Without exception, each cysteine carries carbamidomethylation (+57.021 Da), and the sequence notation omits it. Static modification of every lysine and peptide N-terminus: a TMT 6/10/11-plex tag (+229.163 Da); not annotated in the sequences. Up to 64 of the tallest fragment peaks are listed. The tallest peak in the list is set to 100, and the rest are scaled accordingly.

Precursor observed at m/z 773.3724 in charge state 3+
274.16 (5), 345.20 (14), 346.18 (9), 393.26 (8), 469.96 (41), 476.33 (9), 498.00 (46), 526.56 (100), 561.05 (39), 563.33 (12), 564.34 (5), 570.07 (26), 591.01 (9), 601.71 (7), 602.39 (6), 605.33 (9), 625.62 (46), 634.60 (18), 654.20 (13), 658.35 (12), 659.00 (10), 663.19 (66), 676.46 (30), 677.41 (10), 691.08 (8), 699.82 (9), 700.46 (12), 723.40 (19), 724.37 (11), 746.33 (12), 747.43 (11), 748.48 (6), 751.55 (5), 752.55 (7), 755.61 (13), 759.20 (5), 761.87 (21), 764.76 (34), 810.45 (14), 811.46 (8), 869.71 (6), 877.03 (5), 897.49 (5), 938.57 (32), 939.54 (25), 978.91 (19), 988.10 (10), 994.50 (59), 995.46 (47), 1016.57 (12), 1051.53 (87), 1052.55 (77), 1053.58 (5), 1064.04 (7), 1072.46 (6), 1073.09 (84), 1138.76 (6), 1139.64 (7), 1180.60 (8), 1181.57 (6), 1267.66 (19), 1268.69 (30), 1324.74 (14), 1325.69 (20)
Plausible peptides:
  YPDAVYLSEGPSSCSMGIR	confident, 99%
Elemental formula: C97[13C]4H157N24[15N]O33S2
Calculated mass: 2317.0922 Da
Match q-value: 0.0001
Source protein: Centromere protein P (CENPP, Q6IPU0)
Order not shown by the fragments: P2-D3, V5-Y6, L7-S8, G17-I18
Ions assigned:
274.16 5 none
345.20 14 y3
346.18 9 none
393.26 8 b1
469.96 41 b6²⁺
476.33 9 y4
498.00 46 y9²⁺
526.56 100 y10²⁺
561.05 39 none
563.33 12 y5
564.34 5 y5 isotope
570.07 26 b8²⁺
591.01 9 y11²⁺
601.71 7 none
602.39 6 none
605.33 9 b3
625.62 46 b9-H2O²⁺ or y12-H2O²⁺
634.60 18 b9²⁺ or y12²⁺
654.20 13 none
658.35 12 b4-H2O
659.00 10 none
663.19 66 b10²⁺
676.46 30 b4
677.41 10 b4 isotope
691.08 8 y13²⁺
699.82 9 none
700.46 12 none
723.40 19 y6
724.37 11 y6 isotope
746.33 12 none
747.43 11 none
748.48 6 none
751.55 5 none
752.55 7 none
755.61 13 none
759.20 5 none
761.87 21 none
764.76 34 none
810.45 14 y7
811.46 8 y7 isotope
869.71 6 b14-H2O²⁺
877.03 5 none
897.49 5 y8
938.57 32 b6
939.54 25 b6 isotope
978.91 19 none
988.10 10 none
994.50 59 y9
995.46 47 y9 isotope
1016.57 12 none
1051.53 87 y10
1052.55 77 none
1053.58 5 none
1064.04 7 none
1072.46 6 b18²⁺
1073.09 84 none
1138.76 6 b8
1139.64 7 none
1180.60 8 y11
1181.57 6 y11 isotope
1267.66 19 b9 or y12
1268.69 30 none
1324.74 14 b10
1325.69 20 none

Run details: Sample species: Homo sapiens. Recorded for this sample: run type: fraction series; strain: Jurkat; material: cells; health: T-cell acute lymphoblastic leukemia cell line; time: 4 hours; tmt channels: vehicle (DMSO) x3, ALV1 1 µM, ALV2 1 µM; fraction: 8. Proteins were cut into peptides with trypsin. Note that the data were acquired on Orbitrap Fusion Lumos with CID fragmentation. Fragment masses are of low resolution, good to about 0.5 m/z.